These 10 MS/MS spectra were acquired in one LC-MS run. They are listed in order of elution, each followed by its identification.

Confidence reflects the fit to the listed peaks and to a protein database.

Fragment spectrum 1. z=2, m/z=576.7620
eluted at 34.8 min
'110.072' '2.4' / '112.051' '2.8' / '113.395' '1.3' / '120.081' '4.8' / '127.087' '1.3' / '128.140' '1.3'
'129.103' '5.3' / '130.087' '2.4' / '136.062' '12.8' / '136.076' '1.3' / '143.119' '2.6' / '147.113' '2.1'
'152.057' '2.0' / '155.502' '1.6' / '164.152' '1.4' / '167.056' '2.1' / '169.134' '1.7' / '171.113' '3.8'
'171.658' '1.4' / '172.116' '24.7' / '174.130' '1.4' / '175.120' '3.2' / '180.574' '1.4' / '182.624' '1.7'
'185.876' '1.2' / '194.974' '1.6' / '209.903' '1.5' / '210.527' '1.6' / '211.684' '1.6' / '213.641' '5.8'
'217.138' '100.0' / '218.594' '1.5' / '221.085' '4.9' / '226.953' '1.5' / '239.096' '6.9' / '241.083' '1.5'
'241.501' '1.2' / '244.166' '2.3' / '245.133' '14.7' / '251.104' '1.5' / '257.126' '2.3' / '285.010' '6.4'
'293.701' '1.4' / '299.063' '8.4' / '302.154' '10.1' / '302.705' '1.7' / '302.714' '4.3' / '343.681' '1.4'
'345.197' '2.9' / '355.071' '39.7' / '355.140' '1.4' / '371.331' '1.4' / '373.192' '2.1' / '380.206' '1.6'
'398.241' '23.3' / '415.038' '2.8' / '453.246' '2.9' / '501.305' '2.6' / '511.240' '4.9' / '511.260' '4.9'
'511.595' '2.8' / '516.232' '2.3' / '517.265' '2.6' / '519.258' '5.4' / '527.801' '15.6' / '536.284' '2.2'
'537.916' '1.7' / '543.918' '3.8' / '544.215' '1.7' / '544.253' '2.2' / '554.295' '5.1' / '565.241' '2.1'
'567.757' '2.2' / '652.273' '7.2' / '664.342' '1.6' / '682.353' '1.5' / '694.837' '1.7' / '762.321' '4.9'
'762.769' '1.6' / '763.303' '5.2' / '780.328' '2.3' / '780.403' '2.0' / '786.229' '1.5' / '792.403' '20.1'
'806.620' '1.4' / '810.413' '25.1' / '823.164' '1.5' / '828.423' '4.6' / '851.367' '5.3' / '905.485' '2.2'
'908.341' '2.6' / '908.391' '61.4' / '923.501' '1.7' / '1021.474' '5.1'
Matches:
1. MIGAQSS(+79.97)PGPK: almost certain, 98%
Monoisotopic mass: 1151.5046 Da
Taxon: Homo sapiens
Stretches of unproven order: P8-G9
Assignments: a2 at 217.14 | y9 at 908.39 | y9-H3PO4 at 810.41 | y4 at 398.24 | b2 at 245.13 | b3 at 302.15 | y6 at 652.27 | y1-H2O at 129.10 | y8 at 851.37 | y7-NH3 at 763.30 | y10 at 1021.47 | y6-H3PO4 at 554.30 | y7-H2O at 762.32 | y10^2 at 511.24 | int IG at 171.11 | a4 at 345.20 | int IG-CO at 143.12 | y1-NH3 at 130.09 | y7 at 780.33 | y2 at 244.17 | int GAQ at 257.13 | precursor-H2O^2 at 567.76 | y5 at 565.24 | y1 at 147.11 | b4 at 373.19 | y10-H3PO4 at 923.50 | y7-H3PO4 at 682.35

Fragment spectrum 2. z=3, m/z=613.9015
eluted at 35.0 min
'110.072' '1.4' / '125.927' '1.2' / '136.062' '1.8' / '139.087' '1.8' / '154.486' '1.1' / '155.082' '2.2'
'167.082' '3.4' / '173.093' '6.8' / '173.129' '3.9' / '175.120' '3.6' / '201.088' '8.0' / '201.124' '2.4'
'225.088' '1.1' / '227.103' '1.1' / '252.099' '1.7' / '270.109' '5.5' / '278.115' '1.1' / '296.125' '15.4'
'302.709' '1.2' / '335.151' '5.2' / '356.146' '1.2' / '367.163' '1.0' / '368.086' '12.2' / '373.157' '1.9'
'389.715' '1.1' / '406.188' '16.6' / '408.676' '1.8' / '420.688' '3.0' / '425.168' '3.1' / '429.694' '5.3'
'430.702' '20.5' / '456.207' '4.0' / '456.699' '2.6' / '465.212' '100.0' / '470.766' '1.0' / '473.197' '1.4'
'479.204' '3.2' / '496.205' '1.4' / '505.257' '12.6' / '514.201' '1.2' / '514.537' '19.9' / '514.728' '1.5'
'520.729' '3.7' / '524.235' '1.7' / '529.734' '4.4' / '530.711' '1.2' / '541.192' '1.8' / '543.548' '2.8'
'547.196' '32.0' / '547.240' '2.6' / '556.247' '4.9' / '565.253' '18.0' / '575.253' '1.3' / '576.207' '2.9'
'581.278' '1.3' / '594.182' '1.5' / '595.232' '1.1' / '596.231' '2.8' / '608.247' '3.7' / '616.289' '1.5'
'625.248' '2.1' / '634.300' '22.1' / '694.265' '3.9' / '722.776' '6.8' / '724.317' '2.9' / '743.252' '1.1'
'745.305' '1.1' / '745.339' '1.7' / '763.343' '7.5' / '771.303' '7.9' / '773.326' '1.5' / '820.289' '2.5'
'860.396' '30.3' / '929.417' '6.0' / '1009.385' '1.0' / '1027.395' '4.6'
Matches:
1. LSPGS(+79.97)EEDEAHEGC(+57.02)SR: highly likely, 90%
Monoisotopic mass: 1838.6778 Da
Taxon: Homo sapiens
Stretches of unproven order: P3-G4, S5-E6, G13-S15
Assignments: y14^3 at 547.20 | y14-H3PO4^2 at 771.30 | y13-H3PO4^2 at 722.78 | a2 at 173.13 | y12-H3PO4^2 at 694.27 | y5 at 608.25 | y1 at 175.12 | y4 at 479.20 | y15^3 at 576.21 | y14^2 at 820.29 | b2 at 201.12 | y6^2 at 373.16 | y7^2 at 408.68 | y8^2 at 473.20 | Imm-H at 110.07 | y9^2 at 530.71 | y12^2 at 743.25 | y10^2 at 595.23 | y6 at 745.31

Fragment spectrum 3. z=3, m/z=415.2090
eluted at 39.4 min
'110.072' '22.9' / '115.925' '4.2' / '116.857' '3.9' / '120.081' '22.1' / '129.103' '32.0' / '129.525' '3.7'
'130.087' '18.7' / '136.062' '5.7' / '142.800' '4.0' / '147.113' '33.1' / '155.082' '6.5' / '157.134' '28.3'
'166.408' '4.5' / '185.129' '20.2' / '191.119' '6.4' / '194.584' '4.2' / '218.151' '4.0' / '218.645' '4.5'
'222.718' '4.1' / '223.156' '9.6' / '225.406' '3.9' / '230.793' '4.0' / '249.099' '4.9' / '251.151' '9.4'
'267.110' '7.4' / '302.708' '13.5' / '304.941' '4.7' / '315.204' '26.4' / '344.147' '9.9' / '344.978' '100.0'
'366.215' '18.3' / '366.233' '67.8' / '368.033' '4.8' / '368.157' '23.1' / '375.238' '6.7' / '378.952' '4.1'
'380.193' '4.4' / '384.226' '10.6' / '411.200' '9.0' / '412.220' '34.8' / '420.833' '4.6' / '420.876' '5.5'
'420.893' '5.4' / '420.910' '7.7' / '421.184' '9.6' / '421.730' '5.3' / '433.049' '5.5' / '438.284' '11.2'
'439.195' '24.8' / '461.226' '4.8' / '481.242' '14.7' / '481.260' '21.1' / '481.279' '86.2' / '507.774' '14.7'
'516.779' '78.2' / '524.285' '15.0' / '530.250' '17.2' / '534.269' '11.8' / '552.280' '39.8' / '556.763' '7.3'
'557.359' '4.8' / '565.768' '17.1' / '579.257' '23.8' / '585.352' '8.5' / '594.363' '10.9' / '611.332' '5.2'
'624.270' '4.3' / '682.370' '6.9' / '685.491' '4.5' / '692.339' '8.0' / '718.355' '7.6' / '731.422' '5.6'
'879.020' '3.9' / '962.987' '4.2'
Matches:
1. IATEHIPS(+79.97)PAK: almost certain, 99%
Monoisotopic mass: 1242.6010 Da
Taxon: Homo sapiens
Stretches of unproven order: T3-H5, P7-S8
Assignments: y5-H3PO4 at 481.28 | y10-H3PO4^2 at 516.78 | b5 at 552.28 | y1 at 147.11 | y1-H2O at 129.10 | a2 at 157.13 | y3 at 315.20 | int ATEH at 439.20 | y5 at 579.26 | int TEH at 368.16 | Imm-H at 110.07 | y9-H3PO4^2 at 481.26 | b2 at 185.13 | y1-NH3 at 130.09 | y7-H3PO4^2 at 366.22 | y9^2 at 530.25 | y10^2 at 565.77 | a5 at 524.29 | int TEHI at 481.24 | b5-H2O at 534.27 | y6-H3PO4 at 594.36 | y4-H3PO4 at 384.23 | int HI-CO at 223.16 | int HI at 251.15 | y6 at 692.34 | int EH at 267.11 | y10-H2O^2 at 556.76 | y7-H3PO4 at 731.42 | int EH-H2O at 249.10 | int EHI at 380.19 | y2 at 218.15

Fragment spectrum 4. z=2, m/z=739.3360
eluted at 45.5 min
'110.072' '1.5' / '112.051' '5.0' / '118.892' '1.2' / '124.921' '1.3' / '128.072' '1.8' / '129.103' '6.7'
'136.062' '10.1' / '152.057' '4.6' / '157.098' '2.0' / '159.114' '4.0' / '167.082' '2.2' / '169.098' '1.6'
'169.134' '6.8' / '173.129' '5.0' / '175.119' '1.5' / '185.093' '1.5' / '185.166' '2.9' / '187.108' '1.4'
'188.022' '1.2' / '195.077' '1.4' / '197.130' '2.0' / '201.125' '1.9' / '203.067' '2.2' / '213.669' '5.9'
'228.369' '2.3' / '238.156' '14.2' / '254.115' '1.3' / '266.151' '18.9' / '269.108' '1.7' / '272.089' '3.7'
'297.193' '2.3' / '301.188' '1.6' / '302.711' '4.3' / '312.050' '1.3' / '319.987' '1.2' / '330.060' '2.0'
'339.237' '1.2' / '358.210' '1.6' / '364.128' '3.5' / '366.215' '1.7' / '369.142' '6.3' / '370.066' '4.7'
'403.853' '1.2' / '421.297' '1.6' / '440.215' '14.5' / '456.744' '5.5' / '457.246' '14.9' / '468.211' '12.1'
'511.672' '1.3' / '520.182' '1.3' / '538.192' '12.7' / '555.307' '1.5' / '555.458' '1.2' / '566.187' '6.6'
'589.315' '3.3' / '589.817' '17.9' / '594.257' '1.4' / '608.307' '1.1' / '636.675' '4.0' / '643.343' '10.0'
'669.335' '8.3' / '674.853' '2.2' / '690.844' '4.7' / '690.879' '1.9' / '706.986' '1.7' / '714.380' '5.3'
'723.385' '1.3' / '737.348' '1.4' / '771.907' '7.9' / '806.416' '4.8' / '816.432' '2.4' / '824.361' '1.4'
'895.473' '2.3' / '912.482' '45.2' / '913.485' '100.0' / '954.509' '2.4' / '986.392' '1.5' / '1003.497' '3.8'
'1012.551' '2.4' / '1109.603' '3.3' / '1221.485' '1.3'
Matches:
1. SDS(+79.97)PVPTAPTSGGPK: almost certain, 98%
Monoisotopic mass: 1476.6498 Da
Taxon: Homo sapiens
Stretches of unproven order: S1-D2, P4-V5, P6-T7, P9-S11, G13-K15
Assignments: y10 at 912.48 | a5 at 538.19 | b5-H3PO4 at 468.21 | y7 at 643.34 | y1-H2O at 129.10 | b5 at 566.19 | b4-H3PO4 at 369.14 | y10^2 at 456.74 | y8 at 714.38 | b3 at 370.07 | b3-H3PO4 at 272.09 | int S(+79.97)PV at 364.13 | y13-H3PO4^2 at 589.32 | b2 at 203.07 | y3 at 301.19 | y4 at 358.21 | b8-H3PO4 at 737.35

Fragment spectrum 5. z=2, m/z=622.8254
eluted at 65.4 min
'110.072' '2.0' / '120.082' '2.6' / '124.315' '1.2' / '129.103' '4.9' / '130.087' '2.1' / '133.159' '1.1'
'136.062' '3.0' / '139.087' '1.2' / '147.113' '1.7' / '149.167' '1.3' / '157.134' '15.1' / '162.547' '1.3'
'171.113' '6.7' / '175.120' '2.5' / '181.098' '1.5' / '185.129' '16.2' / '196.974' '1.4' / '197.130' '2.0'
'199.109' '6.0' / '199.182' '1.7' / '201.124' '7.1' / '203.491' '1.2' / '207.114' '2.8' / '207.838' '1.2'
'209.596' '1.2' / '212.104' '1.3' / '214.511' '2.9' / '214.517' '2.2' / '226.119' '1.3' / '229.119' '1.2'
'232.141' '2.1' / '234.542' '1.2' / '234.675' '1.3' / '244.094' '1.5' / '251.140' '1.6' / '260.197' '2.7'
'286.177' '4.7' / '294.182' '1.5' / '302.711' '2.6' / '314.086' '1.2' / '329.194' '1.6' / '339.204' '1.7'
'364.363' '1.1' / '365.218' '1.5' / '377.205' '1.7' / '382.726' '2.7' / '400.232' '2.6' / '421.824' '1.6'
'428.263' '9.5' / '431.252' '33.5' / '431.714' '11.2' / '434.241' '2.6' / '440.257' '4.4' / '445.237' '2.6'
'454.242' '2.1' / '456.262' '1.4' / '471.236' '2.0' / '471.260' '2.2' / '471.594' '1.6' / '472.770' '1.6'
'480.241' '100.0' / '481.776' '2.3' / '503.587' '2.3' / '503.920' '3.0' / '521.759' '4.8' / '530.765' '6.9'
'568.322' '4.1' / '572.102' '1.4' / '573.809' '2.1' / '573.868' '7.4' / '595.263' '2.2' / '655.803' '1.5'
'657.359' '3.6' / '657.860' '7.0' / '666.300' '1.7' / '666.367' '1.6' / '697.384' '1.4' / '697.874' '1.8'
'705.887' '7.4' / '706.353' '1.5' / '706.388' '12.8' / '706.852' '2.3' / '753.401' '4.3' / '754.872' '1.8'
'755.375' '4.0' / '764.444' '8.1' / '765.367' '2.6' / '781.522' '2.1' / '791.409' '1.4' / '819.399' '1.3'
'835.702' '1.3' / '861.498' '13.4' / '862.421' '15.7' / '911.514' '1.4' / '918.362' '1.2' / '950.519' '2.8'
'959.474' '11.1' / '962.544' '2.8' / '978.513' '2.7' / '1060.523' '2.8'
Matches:
1. AITPPVAS(+79.97)PVGR: almost certain, 99%
Monoisotopic mass: 1243.6326 Da
Taxon: Homo sapiens
Stretches of unproven order: A1-I2, P9-V10
Assignments: y9^2 at 480.24 | y9-H3PO4^2 at 431.25 | b2 at 185.13 | y8 at 862.42 | a2 at 157.13 | y9-H3PO4 at 861.50 | y8^2 at 431.71 | y9 at 959.47 | y4 at 428.26 | y8-H3PO4 at 764.44 | y10^2 at 530.77 | int VA at 171.11 | int TP at 199.11 | y10-H2O^2 at 521.76 | b3 at 286.18 | y6-H3PO4 at 568.32 | y10 at 1060.52 | y10-H3PO4 at 962.54 | y8-H3PO4^2 at 382.73 | y7 at 765.37 | y1 at 175.12 | y10-H3PO4^2 at 481.78 | y5 at 595.26 | y2 at 232.14 | int PV at 197.13 | y9-H2O^2 at 471.24 | y6 at 666.30 | b4-H2O at 365.22 | int PPV at 294.18 | int TP-H2O at 181.10

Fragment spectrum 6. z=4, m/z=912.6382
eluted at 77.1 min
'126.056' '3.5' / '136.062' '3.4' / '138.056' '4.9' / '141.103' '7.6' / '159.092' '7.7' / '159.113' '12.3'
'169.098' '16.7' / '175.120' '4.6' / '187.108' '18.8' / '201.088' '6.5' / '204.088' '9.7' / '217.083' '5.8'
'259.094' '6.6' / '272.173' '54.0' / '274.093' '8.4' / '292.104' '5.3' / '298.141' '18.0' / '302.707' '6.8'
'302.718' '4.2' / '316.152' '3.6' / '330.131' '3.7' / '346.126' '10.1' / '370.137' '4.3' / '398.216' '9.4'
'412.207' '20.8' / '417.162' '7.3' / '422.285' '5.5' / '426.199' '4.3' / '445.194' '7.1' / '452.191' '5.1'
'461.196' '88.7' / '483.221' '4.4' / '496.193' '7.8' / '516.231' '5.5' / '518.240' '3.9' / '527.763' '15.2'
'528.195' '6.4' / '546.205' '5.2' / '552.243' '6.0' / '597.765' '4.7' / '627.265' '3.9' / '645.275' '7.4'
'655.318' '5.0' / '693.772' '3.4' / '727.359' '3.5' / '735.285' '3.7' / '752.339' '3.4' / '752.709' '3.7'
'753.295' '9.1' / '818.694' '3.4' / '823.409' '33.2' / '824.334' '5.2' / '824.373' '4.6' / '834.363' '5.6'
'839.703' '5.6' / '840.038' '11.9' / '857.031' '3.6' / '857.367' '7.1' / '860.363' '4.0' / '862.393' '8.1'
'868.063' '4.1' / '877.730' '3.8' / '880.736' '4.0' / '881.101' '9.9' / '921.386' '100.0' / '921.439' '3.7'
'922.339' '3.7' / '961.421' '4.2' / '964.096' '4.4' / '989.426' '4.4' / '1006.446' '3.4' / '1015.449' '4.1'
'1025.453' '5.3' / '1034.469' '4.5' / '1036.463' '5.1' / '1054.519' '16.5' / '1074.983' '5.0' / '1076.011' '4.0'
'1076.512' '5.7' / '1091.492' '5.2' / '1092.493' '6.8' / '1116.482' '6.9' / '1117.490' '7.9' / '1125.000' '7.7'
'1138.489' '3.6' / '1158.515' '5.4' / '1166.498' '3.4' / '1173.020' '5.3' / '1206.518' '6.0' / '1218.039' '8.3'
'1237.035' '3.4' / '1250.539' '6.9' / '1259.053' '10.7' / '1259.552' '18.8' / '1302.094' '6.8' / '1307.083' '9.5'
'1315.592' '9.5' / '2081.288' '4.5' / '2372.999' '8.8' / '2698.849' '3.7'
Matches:
1. VSEEAESQQQWDT(+79.97)SKGEQVSQN(+0.98)GLPAEQGS(+79.97)PR: highly likely, 85%
Monoisotopic mass: 3646.5098 Da
Taxon: Homo sapiens
Stretches of unproven order: V1-S2, S7-Q8, W11-Q21, E27-Q28, G29-S30
Assignments: y8 at 921.39 | y8^2 at 461.20 | y2 at 272.17 | y8-H3PO4 at 823.41 | y8-H3PO4^2 at 412.21 | b2 at 187.11 | b3-H2O at 298.14 | b2-H2O at 169.10 | a2 at 159.11 | int SEE at 346.13 | y4-H3PO4 at 398.22 | y6 at 753.30 | b10 iso1 at 1117.49 | y4 at 496.19 | Imm-W at 159.09 | b6 at 645.28 | int SEEA at 417.16 | b4 at 445.19 | b10 at 1116.48 | y10 iso1 at 1092.49 | int EE at 259.09 | int EA at 201.09 | y11 at 1206.52 | int SE at 217.08 | b5 at 516.23 | y10 at 1091.49 | y7 at 824.33 | y8-H2O^2 at 452.19 | y6-H3PO4 at 655.32 | y1 at 175.12 | y9 at 1034.47 | int PAEQG at 483.22 | int PAEQ at 426.20 | b18-H3PO4^2 at 1015.45 | b8 at 860.36 | b6-H2O at 627.27 | int EEA at 330.13 | y6-H2O at 735.29 | b3 at 316.15

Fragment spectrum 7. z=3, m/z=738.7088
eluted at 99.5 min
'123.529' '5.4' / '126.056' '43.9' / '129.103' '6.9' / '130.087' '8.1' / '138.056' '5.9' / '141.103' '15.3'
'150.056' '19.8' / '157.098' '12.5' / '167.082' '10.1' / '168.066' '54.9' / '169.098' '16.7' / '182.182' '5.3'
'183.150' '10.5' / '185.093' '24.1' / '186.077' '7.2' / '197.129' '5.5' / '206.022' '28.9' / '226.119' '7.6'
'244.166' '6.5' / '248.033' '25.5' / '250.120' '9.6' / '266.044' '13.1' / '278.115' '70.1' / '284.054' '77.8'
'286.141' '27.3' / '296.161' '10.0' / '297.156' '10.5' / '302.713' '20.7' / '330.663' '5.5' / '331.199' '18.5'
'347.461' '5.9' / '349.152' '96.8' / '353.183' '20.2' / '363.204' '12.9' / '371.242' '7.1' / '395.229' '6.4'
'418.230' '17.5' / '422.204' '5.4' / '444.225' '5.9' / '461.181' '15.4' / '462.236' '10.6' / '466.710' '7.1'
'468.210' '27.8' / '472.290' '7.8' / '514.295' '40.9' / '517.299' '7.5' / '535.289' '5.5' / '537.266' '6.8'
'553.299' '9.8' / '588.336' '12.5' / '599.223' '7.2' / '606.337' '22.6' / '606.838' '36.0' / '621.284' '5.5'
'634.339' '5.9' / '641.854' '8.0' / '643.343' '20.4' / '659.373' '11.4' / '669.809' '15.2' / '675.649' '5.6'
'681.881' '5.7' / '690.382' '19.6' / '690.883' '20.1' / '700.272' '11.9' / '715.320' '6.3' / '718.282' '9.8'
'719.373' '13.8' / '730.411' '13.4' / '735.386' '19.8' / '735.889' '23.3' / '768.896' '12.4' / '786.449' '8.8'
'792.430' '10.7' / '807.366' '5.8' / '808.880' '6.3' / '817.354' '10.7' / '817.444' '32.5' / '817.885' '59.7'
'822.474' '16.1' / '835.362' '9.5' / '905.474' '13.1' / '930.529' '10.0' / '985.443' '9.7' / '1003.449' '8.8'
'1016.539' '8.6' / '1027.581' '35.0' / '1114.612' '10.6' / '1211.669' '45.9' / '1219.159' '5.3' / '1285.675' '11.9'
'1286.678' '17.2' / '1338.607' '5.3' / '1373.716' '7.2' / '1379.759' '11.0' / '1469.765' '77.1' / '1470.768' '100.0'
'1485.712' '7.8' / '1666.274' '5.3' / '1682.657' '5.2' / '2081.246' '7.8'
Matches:
1. PS(+79.97)PVSSTVPAPSPLSAAAVSPSK: highly likely, 85%
2. PSPVS(+79.97)STVPAPSPLSAAAVSPSK: less likely, 10%
These differ only in where the modification sits.
Monoisotopic mass: 2213.0981 Da
Taxon: Homo sapiens
Stretches of unproven order: P1-V4, S5-V8, P21-K23
Assignments, taking the likeliest candidate: y13 at 1211.67 | y11^2 at 514.30 | y11 at 1027.58 | y9 at 817.44 | y13^2 at 606.34 | int PAPS at 353.18 | y15^2 iso1 at 690.88 | y15^2 at 690.38 | y3 at 331.20 | y4 at 418.23 | b4 at 461.18 | y8 at 730.41 | b10-H3PO4 at 905.47 | b4-H3PO4 at 363.20 | y3-H2O^2 at 157.10 | y6 at 588.34 | y7 at 659.37 | y15 at 1379.76 | b8-H2O at 817.35 | y12 at 1114.61 | b2-H3PO4 at 167.08 | y10 at 930.53 | b7-H2O at 718.28 | int PSPLSA at 553.30 | b10-H2O at 985.44 | b8 at 835.36 | b10 at 1003.45 | y1-NH3 at 130.09 | y14^2 at 641.85 | y5 at 517.30 | y1-H2O at 129.10 | b6-H3PO4 at 537.27 | int PSPL at 395.23 | a8 at 807.37

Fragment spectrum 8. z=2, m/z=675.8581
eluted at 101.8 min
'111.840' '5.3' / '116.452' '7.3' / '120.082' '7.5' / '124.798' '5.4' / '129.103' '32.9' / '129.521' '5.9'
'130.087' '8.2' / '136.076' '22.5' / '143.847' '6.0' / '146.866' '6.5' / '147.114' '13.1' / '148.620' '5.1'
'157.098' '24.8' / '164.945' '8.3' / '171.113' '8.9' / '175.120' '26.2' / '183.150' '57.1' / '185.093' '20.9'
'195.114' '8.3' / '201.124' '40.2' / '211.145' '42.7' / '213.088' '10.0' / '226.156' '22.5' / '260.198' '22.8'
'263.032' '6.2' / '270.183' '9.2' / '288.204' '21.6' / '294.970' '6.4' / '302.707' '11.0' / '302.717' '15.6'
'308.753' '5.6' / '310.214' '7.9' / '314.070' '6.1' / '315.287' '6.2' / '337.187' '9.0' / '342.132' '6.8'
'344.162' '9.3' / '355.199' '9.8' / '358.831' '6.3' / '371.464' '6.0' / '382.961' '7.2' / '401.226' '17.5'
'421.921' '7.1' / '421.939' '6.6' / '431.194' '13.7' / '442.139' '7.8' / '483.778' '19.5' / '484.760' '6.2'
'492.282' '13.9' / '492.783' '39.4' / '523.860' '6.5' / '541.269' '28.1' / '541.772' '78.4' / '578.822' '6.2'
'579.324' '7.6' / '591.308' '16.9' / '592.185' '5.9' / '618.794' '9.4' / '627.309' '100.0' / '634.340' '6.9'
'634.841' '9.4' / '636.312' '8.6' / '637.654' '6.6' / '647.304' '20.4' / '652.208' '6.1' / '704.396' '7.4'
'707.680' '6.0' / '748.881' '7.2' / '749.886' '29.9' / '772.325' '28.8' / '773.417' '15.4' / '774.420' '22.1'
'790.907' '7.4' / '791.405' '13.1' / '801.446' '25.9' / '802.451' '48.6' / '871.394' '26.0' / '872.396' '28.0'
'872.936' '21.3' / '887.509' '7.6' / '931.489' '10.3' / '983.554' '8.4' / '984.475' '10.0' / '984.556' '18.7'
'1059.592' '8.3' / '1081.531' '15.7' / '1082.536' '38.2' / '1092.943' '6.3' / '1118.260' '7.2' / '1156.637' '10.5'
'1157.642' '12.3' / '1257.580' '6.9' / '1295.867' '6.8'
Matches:
1. LGVPIVT(+79.97)DSTLR: highly likely, 85%
2. LGVPIVTDS(+79.97)TLR: less likely, 10%
3. LGVPIVTDST(+79.97)LR: less likely, 5%
These differ only in where the modification sits.
Monoisotopic mass: 1349.6956 Da
Taxon: Homo sapiens
Stretches of unproven order: L1-G2, D8-T10
Assignments, taking the likeliest candidate: y6 at 772.33 | y9^2 at 541.27 | y7 iso1 at 872.40 | y1 at 175.12 | y7 at 871.39 | y2 at 288.20 | y5 at 591.31 | y9 at 1081.53 | y7-H3PO4 at 773.42 | y9-H3PO4^2 at 492.28 | y8 at 984.48 | b3 at 270.18 | b2 at 171.11 | y9-H3PO4 at 983.55

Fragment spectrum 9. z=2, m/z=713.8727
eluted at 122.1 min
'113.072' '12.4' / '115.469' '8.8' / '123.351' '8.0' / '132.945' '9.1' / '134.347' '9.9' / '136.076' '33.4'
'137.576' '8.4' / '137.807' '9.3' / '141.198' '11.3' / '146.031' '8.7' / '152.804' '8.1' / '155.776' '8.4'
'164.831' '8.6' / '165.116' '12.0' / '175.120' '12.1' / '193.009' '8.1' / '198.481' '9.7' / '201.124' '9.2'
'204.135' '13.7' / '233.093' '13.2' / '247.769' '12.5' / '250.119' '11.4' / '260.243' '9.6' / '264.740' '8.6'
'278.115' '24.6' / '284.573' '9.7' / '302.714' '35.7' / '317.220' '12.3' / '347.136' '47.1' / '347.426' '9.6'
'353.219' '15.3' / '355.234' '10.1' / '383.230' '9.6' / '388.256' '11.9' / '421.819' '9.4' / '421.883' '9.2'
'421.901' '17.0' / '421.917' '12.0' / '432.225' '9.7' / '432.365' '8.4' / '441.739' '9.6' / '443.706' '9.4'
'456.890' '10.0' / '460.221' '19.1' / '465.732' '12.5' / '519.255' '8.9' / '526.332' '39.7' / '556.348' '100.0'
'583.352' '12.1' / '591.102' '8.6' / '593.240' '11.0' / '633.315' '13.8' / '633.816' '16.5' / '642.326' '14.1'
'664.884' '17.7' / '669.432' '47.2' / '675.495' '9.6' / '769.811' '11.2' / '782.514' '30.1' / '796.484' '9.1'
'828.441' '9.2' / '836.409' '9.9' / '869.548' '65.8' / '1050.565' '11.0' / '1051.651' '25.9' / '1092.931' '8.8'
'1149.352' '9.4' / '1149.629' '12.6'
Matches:
1. YNS(+79.97)LSILPAALGK: almost certain, 99%
Monoisotopic mass: 1425.7269 Da
Taxon: Homo sapiens
Stretches of unproven order: Y1-N2, S3-L4, P8-A9, G12-K13
Assignments: y6 at 556.35 | y9 at 869.55 | y7 at 669.43 | b3-H3PO4 at 347.14 | y11-H3PO4^2 at 526.33 | Imm-Y at 136.08 | y8 at 782.51 | y11-H3PO4 at 1051.65 | b2 at 278.12 | b4-H3PO4 at 460.22 | precursor-H3PO4^2 at 664.88 | int LPAA at 353.22 | y2 at 204.14 | y11 at 1149.63 | y3 at 317.22 | y12-H3PO4^2 at 583.35 | y4 at 388.26 | a2 at 250.12 | int LS at 201.12

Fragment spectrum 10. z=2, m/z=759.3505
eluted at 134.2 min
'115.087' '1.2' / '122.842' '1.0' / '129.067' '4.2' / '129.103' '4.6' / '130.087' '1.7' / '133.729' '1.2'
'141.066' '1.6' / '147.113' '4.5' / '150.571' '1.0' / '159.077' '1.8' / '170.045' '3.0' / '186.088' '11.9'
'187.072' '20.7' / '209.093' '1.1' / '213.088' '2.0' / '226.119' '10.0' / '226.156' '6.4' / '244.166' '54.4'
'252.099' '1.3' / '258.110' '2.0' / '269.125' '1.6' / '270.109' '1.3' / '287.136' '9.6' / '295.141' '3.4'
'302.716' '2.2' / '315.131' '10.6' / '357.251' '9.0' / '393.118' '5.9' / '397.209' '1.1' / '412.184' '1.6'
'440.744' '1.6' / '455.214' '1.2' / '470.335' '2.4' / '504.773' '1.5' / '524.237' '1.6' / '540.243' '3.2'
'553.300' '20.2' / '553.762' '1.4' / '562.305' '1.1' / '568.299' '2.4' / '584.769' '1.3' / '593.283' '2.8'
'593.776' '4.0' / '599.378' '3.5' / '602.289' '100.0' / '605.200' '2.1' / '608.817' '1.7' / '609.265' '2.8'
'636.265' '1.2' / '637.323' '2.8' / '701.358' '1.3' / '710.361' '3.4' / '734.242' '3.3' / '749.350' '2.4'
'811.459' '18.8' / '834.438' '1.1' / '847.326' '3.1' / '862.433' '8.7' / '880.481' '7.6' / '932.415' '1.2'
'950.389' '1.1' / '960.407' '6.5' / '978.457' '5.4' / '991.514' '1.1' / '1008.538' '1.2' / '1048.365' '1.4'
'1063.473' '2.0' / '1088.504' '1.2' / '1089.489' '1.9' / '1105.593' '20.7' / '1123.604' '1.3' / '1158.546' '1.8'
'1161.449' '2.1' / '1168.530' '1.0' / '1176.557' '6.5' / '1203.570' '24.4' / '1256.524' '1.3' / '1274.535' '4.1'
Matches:
1. GAGEPQS(+79.97)PDELLPK: almost certain, 99%
Monoisotopic mass: 1516.6811 Da
Taxon: Homo sapiens
Stretches of unproven order: G1-A2, P8-D9
Assignments: y10^2 at 602.29 | y2 at 244.17 | y10 at 1203.57 | y10-H3PO4 at 1105.59 | int GE at 187.07 | y10-H3PO4^2 at 553.30 | y7 at 811.46 | b3 at 186.09 | b4 at 315.13 | int PQ at 226.12 | a4 at 287.14 | y3 at 357.25 | y8-H3PO4 at 880.48 | b12-H3PO4 at 1176.56 | y2-H2O at 226.16 | int PQS(+79.97) at 393.12 | y8 at 978.46 | y1-H2O at 129.10 | y1 at 147.11 | b2 at 129.07 | b12 at 1274.54 | y10-NH3^2 at 593.78 | y5 at 599.38 | precursor-H3PO4^2 at 710.36 | int PQS(+79.97)PDE at 734.24 | b6 at 540.24 | y10-H2O^2 at 593.28 | b7-H3PO4 at 609.27 | int PDELL at 568.30 | y4 at 470.34 | int PQS(+79.97)PD at 605.20 | b11 at 1161.45 | b11-H3PO4 at 1063.47 | int PD at 213.09 | int AGE at 258.11 | y9-NH3 at 1089.49 | int GE-CO at 159.08 | y1-NH3 at 130.09 | b5 at 412.18 | y8-H3PO4^2 at 440.74 | y9-H3PO4^2 at 504.77 | y9^2 at 553.76 | b10 at 1048.37 | b12-H2O at 1256.52 | y9-H2O at 1088.50 | int PDEL at 455.21 | y9-H3PO4 at 1008.54 | b10-H3PO4 at 950.39

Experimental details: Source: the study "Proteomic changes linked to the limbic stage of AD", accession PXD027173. Material from Homo sapiens was analysed. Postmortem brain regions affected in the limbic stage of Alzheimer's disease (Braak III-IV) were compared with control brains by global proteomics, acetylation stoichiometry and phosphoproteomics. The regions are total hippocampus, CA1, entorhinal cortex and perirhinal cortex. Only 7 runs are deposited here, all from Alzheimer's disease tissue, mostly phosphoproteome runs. Sample details: material: brain tissue, perirhinal cortex; clinical group: Alzheimer's disease (Braak stage III-IV); extract: Fe(III)-IMAC phosphopeptide enrichment. The proteins were cleaved with trypsin. Mass spectrometer: Q Exactive HF. Fragmentation method: HCD.